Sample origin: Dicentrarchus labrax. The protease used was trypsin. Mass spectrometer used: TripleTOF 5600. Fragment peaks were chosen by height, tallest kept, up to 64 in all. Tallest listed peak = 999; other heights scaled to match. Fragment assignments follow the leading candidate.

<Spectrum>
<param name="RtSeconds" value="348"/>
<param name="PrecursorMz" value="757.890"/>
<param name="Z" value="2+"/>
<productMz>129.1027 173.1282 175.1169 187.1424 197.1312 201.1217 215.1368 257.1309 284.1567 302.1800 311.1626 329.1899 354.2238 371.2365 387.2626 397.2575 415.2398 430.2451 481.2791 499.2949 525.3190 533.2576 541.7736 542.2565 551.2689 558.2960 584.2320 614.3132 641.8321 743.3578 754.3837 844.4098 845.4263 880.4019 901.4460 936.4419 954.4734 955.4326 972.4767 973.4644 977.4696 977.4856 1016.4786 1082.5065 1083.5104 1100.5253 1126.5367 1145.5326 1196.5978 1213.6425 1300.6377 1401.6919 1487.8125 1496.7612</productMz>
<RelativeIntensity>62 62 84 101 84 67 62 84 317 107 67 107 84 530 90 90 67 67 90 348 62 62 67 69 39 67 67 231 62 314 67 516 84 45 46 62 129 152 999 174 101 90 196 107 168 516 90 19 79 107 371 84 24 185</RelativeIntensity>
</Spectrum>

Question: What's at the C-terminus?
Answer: Arginine (R).

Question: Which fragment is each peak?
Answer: 175.1169: y1; 371.2365: y3; 499.2949: y4; 614.3132: y5; 743.3578: y6; 844.4098: y7; 972.4767: y8; 1100.5253: y9; 1300.6377: y11; 1401.6919: y12; 215.1368: b2; 901.4460: b8; 1016.4786: b9; 955.4326: y8-17; 1082.5065: y9-18; 1083.5104: y9-17; 542.2565: y9-17^2; 284.1567: b3-18; 1126.5367: b10-18; 187.1424: a2; 173.1282: internal SL-28; 201.1217: internal SL

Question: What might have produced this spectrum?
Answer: ITSLQQTEDQPVR (secure, 99%)

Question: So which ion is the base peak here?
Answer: Peak m/z 972.4767 -> y8: the last 8 residues (QTEDQPVR), charge 1+.